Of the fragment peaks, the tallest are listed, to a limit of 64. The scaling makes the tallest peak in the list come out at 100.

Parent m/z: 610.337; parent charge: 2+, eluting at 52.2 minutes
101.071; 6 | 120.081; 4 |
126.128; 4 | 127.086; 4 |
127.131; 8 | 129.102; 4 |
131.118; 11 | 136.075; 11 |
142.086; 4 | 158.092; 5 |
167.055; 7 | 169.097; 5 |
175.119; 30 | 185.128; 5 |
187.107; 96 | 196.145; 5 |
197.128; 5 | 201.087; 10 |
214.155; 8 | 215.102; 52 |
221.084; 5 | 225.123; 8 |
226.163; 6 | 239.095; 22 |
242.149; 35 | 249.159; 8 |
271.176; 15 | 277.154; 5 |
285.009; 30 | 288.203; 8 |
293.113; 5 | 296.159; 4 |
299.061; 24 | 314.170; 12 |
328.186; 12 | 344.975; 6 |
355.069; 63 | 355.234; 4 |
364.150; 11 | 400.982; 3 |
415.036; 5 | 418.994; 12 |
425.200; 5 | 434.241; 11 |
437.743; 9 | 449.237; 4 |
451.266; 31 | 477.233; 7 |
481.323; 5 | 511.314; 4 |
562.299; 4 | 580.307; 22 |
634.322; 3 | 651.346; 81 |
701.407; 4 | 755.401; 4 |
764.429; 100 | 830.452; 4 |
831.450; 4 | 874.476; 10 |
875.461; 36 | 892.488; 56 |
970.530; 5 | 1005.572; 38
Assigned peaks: 101.07 -> immonium Q; 136.08 -> immonium Y; 158.09 -> y1-NH3; 175.12 -> y1; 185.13 -> internal LA; 187.11 -> a2; 201.09 -> internal AE; 214.16 -> internal LQ-CO; 215.10 -> b2; 242.15 -> internal LQ; 249.16 -> internal YL-CO; 271.18 -> y2-NH3; 277.15 -> internal YL; 288.20 -> y2; 293.11 -> internal EY; 296.16 -> internal LAE-H2O; 314.17 -> internal LAE; 328.19 -> b3; 355.23 -> internal LQL; 364.15 -> internal AEY; 434.24 -> y3-NH3; 437.74 -> y7-H2O 2+; 451.27 -> y3; 477.23 -> internal LAEY; 562.30 -> y4-H2O; 580.31 -> y4; 634.32 -> y5-NH3; 651.35 -> y5; 764.43 -> y6; 874.48 -> y7-H2O; 875.46 -> y7-NH3; 892.49 -> y7; 1005.57 -> y8
Call: DVLQLAEYLR
Certainty: 99%
Molecular formula: C55H90N14O17 | Monoisotopic mass: 1218.6608 Da | Matched intensity: 72% | Protein: TIR domain-containing protein (KCV87_11985, A0AA45LAI1) | Measured neutral mass: 1218.659 Da

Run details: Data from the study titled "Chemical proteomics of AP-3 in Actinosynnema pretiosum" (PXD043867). Sample source (organism): Actinosynnema pretiosum. Experimental condition: strain: ATCC 31280; material: mycelium cell lysate; genotype: wild type; extract: photoaffinity probe pull-down, streptavidin enrichment; tmt mix: dead-YNE control probe (126) and QG-YNE AP-3 probe (127). The peptides come from proteins digested with trypsin. Mass spectrometer: Orbitrap Fusion Lumos. Fragmentation method: HCD.